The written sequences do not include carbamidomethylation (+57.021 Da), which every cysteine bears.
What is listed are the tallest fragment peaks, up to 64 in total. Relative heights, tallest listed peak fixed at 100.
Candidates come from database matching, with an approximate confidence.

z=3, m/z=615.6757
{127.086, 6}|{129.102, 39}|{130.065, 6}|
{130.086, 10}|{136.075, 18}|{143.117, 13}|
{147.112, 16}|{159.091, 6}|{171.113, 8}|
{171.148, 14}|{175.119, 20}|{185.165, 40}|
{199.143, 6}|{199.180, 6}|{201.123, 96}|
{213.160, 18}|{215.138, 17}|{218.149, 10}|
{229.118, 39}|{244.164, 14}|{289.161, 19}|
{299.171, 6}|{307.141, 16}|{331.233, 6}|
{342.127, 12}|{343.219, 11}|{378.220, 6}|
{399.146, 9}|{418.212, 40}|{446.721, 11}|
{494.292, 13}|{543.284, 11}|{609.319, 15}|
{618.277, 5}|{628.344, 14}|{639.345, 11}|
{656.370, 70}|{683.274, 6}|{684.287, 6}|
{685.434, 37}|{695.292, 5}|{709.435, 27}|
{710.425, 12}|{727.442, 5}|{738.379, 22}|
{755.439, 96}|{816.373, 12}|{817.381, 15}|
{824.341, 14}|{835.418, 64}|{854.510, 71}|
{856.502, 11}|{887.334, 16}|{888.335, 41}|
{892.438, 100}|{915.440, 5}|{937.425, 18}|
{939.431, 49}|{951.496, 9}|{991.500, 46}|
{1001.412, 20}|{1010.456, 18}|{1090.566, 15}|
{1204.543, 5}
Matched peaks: y1 +K = 147.11 | y2 +A = 218.15 | y3 +L = 331.23 | y4 +Y = 494.29 | y5 +D = 609.32 | y7 +PE = 835.42 | y7²⁺ = 418.21 | y8 +G = 892.44 | y8²⁺ = 446.72 | y9 +V = 991.50 | y10 +V = 1090.57 | b5 = 543.28 | b6 +L = 656.37 | b7 +V = 755.44 | b7²⁺ = 378.22 | b8 +V = 854.51 | y1-H2O = 129.10 | y1-NH3 = 130.09 | y2-NH3 = 201.12 | b6-NH3 = 639.35 | a7 = 727.44 | int(VV-CO) = 171.15 | int(LV-CO) = 185.17 | int(VV) = 199.14 | int(LV) = 213.16 | int(PED) = 342.13 | int(GPED) = 399.15 | int(PEDYL) = 618.28 | imm. Y = 136.08
ID: KNNVSLVVVGPEDYLAK, 0.99
Molecular formula: C83H137N21O26 | Calculated monoisotopic mass: 1844.0044 Da | Precursor mass error: +0.5 ppm | Matched intensity: 61% | Cleavages seen: 11 of 16 | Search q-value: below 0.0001 | Protein match: Trifunctional purine biosynthetic protein adenosine-3 (A0A7M7G3M4) | Protein's organism: Nasonia vitripennis

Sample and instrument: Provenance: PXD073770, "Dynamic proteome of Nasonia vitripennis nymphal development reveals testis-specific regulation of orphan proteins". The sample was taken from Nasonia vitripennis. Proteins were cut into peptides with trypsin. Measurements were performed with Q Exactive HF as the instrument.